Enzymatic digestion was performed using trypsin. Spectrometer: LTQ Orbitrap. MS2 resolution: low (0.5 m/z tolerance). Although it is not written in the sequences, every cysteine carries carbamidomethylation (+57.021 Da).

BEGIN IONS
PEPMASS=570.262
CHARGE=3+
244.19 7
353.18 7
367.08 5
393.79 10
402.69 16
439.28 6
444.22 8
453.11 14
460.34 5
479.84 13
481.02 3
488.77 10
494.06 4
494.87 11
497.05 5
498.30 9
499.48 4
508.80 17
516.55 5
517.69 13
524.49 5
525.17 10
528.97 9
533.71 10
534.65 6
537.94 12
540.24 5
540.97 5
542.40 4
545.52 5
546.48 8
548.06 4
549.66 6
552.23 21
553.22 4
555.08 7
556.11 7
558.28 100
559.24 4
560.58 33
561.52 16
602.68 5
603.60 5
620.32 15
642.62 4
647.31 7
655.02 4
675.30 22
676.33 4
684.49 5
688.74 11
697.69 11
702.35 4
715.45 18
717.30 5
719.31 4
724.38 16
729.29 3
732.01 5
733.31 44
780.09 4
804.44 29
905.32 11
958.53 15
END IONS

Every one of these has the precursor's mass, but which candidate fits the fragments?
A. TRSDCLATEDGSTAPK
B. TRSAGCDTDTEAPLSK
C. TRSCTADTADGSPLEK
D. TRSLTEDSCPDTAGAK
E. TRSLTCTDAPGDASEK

A
Counting the matched b and y ions gives 17 for A, 5 for B, 6 for C, 4 for D and 6 for E.

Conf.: secure, 99%
Assigned peaks: b6 or b14++ = 733.31, y6 = 560.58, y7 = 675.30, b6-H2O = 715.45, b9-H2O++ = 508.80, y6 isotope = 561.52, b14-H2O++ = 724.38, y8++ or b7++ = 402.69, b5 = 620.32, y9++ or b8++ = 453.11, y10-H2O++ = 479.84, b9++ = 517.69, y9 or b8 = 905.32, b13++ = 697.69, y8-H2O++ or b7-H2O++ = 393.79, y10++ = 488.77, b8-H2O++ or y9-H2O++ = 444.22, y2 = 244.19, b12++ = 647.31, y11++ = 545.52, b4 = 460.34, y6-H2O = 542.40, y7 isotope = 676.33